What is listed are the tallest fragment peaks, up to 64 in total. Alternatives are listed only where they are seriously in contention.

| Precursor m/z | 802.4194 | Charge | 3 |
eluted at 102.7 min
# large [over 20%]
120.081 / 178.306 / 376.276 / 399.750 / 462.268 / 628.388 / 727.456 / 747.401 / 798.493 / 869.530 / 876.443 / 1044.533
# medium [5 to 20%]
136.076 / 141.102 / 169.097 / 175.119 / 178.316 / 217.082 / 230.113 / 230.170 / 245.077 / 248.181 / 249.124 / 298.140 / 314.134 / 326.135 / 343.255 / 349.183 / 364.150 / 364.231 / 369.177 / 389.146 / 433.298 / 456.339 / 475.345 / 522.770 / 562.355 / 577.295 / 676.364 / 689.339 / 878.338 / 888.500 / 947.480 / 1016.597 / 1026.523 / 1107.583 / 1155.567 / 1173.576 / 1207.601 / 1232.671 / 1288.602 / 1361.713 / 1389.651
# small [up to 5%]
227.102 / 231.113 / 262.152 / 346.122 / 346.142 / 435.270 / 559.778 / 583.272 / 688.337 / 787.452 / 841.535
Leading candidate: (tmt)-LLGDVAAFTDEPAEAVDLSSR
Conf.: secure
Modifications: a TMT 6/10/11-plex tag on the N-terminus
Molecular formula: C102[13C]4H170N25[15N]O37
Monoisotopic mass: 2404.2325 Da
Precursor error: +1.6 ppm
Matched intensity: 78%
Bonds covered: 19 of 20
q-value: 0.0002
Precursor neutral mass: 2404.236 Da
Order taken from the database: G3-D4
Annotation:
* 1044.533 = y10
* 869.530 = b7
* 798.493 = b6
* 628.388 = b4
* 727.456 = b5
* 120.081 = imm F
* 462.268 = y4
* 747.401 = y7
* 876.443 = y8
* 947.480 = y9
* 1016.597 = b8
* 577.295 = y5
* 1288.602 = y12
* 230.170 = cleaved tag
* 1173.576 = y11
* 676.364 = y6
* 175.119 = y1
* 349.183 = y3
* 1361.713 = b11
* 298.140 = internal EPA
* 169.097 = internal PA
* 1232.671 = b10
* 369.177 = internal PAEA
* 1389.651 = y13
* 141.102 = internal PA-28
* 217.082 = internal TD
* 522.770 = y10^2+
* 343.255 = b1
* 1155.567 = y11-18
* 456.339 = b2
* 245.077 = internal DE
* 249.124 = internal FT
* 364.150 = internal FTD
* 1026.523 = y10-18
* 262.152 = y2
* 841.535 = a7
* 231.113 = internal FT-18
* 583.272 = internal PAEAVD
* 227.102 = internal EP
* 688.337 = y20^3+
* 346.122 = internal TDE
* 346.142 = internal FTD-18

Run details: The origin of the sample is Arabidopsis thaliana. Sample details: strain: Col-4; material: seedlings; genotype: wild type; medium: half-strength Murashige and Skoog, 1% sucrose, agar; fraction: 5. The proteins underwent trypsin digestion. These are HCD spectra acquired on Orbitrap Fusion Lumos.